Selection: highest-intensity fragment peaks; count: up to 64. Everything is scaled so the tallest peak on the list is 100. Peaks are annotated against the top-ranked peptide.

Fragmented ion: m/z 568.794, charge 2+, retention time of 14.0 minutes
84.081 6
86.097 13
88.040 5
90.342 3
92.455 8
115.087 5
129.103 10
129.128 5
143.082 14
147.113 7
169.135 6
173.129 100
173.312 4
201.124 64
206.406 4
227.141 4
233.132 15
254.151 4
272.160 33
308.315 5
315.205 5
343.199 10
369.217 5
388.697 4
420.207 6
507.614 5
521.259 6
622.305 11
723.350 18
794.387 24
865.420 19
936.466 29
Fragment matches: a2 = 173.129; b2 = 201.124; b3 = 272.160; y10 = 936.466; y8 = 794.387; y9 = 865.420; y7 = 723.350; int AA = 143.082; L/I immonium = 86.097; y6 = 622.305; b4 = 343.199; y1-H2O = 129.103; y1 = 147.113; K-NH3 immonium = 84.081; y5 = 521.259; y4 = 420.207; int AA-CO = 115.087; a4 = 315.205; D immonium = 88.040; y8-H2O²⁺ = 388.697; b3-H2O = 254.151
Call: SLAAATTTSADK (prob. 99%)
Mods: none
Theoretical neutral mass: 1135.5721 Da
Bonds covered: 8 of 11
Residues whose order the peaks leave open: S1-L2, S9-D11

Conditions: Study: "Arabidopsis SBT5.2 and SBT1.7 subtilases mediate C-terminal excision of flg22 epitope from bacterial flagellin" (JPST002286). Apoplastic fluid or o-chlorophenol-extracted culture medium proteins (or gel pieces) reduced with TCEP, alkylated, Lys-C/trypsin digested, C18 desalted; flagellin digests extracted without trypsin. Nano-LC C18, Q Exactive DDA, HCD top10. The sample: organism: Arabidopsis thaliana; strain: Columbia; material: submerged culture medium; genotype: wild type; medium: B5 liquid medium with 1% sucrose; extract: Lys-C/trypsin digest. The sample was digested using trypsin. The instrument was Q Exactive, and the fragmentation method was HCD.